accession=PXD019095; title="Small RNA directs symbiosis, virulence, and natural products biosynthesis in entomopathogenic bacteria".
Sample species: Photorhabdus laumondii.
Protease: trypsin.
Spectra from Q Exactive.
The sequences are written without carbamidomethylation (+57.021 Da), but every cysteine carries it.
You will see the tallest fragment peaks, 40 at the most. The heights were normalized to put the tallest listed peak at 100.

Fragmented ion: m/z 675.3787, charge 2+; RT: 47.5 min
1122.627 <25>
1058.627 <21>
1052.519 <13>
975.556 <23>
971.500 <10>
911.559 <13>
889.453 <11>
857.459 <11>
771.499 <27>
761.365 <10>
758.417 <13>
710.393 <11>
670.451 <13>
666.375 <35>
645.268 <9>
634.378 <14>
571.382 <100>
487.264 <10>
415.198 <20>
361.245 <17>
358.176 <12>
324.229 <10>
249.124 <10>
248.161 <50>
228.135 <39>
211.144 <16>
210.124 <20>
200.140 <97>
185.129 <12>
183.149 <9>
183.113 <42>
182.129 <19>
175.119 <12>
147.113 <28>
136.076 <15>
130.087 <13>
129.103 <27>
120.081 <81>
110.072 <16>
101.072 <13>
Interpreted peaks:
571.382: y5
200.140: a2
120.081: Imm-F
248.161: y2
228.135: b2
666.375: p-H2O++
147.113: y1
771.499: y7
129.103: y1-H2O
1122.627: y10
975.556: y9
1058.627: y10-CH4SO
210.124: b2-H2O
415.198: b4-NH3
361.245: y3
211.144: int(PL)
911.559: y9-CH4SO
130.087: y1-NH3
670.451: y6
101.072: a1
358.176: b3-NH3
971.500: b9-H2O
324.229: int(PLI)
761.365: b7-H2O
183.149: int(PL-CO)
Putative peptide: QVFGM[+15.9949]TVPLITK
Estimated probability: 99%
Modifications: oxidation on M5
Chemical formula: C62H104N14O17S
Precursor error: +0.3 ppm
Bond coverage: 8 of 11
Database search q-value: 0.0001
From protein: Tyrosine--tRNA ligase 1 (tyrS1, Q7N3W6)
Residues: 219-230
Organism: Photorhabdus laumondii
Measured neutral mass: 1348.743 Da